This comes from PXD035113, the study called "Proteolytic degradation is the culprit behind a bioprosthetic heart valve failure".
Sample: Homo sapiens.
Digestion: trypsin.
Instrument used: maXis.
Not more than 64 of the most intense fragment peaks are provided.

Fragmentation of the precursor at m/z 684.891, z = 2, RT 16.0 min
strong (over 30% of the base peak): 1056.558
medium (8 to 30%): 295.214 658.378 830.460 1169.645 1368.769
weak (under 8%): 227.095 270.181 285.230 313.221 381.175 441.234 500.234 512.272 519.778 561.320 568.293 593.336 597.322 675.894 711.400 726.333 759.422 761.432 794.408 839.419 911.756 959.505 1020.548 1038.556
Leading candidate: no confident match
Measured neutral mass: 1367.767 Da